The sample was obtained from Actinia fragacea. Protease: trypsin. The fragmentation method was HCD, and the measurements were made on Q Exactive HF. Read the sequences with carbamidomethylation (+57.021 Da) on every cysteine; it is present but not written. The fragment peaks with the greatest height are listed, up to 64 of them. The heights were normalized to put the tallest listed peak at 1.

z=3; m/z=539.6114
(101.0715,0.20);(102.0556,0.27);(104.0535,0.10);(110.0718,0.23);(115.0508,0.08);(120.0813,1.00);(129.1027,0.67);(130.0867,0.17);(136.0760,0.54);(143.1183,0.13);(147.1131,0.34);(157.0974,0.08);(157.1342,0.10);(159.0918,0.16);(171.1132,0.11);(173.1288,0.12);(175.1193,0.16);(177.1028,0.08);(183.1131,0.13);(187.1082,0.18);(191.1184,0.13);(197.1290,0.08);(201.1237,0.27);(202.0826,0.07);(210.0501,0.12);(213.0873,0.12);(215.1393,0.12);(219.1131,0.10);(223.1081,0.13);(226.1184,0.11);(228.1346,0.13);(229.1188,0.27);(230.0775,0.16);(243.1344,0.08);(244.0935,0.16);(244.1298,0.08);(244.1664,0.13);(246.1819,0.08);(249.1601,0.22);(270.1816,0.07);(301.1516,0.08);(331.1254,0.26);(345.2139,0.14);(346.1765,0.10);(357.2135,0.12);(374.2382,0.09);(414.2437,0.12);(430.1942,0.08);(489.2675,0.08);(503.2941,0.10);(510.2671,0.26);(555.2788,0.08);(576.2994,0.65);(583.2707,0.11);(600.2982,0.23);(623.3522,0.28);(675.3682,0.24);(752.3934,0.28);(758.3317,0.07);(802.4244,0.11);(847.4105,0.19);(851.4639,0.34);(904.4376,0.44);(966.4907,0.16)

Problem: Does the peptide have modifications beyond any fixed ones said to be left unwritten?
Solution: Modifications to report: none.

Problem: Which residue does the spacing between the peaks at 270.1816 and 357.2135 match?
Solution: The residue mass of serine (S) is 87.0320, which matches the gap of 87.0319.

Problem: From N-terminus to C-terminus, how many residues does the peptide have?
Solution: 16 residues in total.

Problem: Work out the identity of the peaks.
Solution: 147.11 = y_1; 246.18 = y_2; 374.24 = y_3; 489.27 = y_4; 576.30 = y_5; 675.37 = y_6; 847.41 = y_8; 904.44 = y_9; 157.10 = b_2; 270.18 = b_3; 357.21 = b_4; 600.30 = b_6; 130.09 = y_1-17; 583.27 = b_6-17; 752.39 = b_8-18; 129.10 = a_2; 228.13 = internal-LGG; 230.08 = internal-GGD; 331.13 = internal-SNE; 430.19 = internal-VSDQ; 101.07 = Q immonium; 102.06 = E immonium

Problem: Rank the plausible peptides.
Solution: VGLSNELGGDVSDQVK, 99%

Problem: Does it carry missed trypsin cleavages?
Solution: The peptide contains none.

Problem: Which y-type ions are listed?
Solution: y1, y2, y3, y4, y5, y6, y8 and y9.